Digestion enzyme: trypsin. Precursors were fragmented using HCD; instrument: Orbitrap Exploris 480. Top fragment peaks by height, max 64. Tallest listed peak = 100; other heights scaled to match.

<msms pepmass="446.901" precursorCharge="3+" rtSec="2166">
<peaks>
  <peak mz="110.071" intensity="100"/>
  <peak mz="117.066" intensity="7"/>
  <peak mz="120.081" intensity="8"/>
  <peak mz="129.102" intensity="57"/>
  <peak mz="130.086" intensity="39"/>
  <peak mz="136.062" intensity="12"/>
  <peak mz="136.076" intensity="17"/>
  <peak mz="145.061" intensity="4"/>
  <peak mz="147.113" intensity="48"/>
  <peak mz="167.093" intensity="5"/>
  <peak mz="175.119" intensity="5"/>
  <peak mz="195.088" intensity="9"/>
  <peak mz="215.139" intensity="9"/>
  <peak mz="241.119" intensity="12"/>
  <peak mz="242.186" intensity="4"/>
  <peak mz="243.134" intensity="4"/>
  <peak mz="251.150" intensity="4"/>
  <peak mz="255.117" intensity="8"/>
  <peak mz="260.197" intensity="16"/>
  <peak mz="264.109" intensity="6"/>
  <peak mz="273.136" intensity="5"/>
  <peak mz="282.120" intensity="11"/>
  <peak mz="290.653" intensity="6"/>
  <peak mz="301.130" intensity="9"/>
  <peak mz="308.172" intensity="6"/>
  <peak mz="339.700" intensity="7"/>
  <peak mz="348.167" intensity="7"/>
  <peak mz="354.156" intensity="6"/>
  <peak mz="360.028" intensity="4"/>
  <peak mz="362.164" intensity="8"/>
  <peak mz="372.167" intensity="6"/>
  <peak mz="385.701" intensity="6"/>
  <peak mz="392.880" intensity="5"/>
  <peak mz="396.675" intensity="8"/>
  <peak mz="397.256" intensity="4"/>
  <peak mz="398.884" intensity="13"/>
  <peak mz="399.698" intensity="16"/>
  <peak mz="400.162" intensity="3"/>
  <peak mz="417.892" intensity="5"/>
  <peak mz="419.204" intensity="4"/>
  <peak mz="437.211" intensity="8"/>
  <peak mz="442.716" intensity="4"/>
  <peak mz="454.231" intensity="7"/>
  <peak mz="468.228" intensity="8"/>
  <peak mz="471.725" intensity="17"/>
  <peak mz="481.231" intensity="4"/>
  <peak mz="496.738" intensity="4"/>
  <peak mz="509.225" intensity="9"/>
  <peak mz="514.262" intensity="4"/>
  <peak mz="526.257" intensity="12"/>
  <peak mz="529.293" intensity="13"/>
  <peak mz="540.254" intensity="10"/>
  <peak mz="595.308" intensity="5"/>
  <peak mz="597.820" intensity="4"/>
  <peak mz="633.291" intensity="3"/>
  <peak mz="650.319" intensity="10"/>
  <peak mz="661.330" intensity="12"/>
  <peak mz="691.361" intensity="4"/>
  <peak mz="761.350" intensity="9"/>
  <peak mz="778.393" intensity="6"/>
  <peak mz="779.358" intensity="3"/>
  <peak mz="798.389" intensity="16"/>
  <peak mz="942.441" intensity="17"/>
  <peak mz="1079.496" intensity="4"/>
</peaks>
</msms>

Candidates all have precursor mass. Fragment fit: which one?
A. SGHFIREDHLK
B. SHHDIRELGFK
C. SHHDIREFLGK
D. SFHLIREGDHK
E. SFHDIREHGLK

Option A, SGHFIREDHLK. The counts of b and y ions that match are 11 for A, 2 for B, 2 for C, 2 for D and 5 for E.

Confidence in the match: 95%
Identified fragments:
110.071  H immonium
117.066  a2
120.081  F immonium
129.102  y1-H2O
130.086  y1-NH3
145.061  b2
147.113  y1
167.093  internal GH-CO
195.088  internal GH
242.186  y2-H2O
251.150  internal HL
260.197  y2
264.109  b3-H2O
282.120  b3
397.256  y3
398.884  y9 3+
417.892  y10 3+
471.725  b8 2+
514.262  internal IRED
529.293  y8 2+
540.254  b9 2+
597.820  y9 2+
942.441  b8
1079.496  b9